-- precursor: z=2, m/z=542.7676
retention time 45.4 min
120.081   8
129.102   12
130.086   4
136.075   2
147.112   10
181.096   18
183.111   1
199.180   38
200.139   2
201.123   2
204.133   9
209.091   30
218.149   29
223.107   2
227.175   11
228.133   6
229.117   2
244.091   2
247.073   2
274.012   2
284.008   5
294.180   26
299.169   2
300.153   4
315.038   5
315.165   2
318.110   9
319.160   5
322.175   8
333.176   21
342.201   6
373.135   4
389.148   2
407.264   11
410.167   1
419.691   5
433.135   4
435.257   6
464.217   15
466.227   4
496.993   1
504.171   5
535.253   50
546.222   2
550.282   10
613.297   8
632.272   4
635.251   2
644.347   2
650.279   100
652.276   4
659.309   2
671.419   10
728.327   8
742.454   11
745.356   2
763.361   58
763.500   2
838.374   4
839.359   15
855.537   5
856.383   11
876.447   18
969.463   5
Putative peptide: (pyro)-QPILDAMDAK
Posterior probability: 99%
Next best: none
Modifications: cyclisation to pyroglutamate on the N-terminus | Error: -5.9 ppm | Protein match: Serine/threonine-protein kinase 3 (STK3, Q13188) | Protein positions: 475-484 | Organism: Homo sapiens | Order not shown by the fragments: Q1-P2
Labelled peaks:
147.11	y1
218.15	y2
333.18	y3
464.22	y4
535.25	y5
650.28	y6
763.36	y7
876.45	y8
209.09	b2
322.18	b3
435.26	b4
550.28	b5
129.10	y1-H2O
130.09	y1-NH3
200.14	y2-H2O
201.12	y2-NH3
315.17	y3-H2O
632.27	y6-H2O
745.36	y7-H2O
181.10	a2
294.18	a3
407.26	a4
199.18	IL-CO internal
227.18	IL internal
229.12	LD internal
247.07	MD internal
300.15	LDA internal
318.11	DAM internal
342.20	ILD internal
389.15	AMDA internal
433.14	DAMD internal

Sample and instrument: Species: Homo sapiens. For digestion, trypsin was used. These are HCD spectra.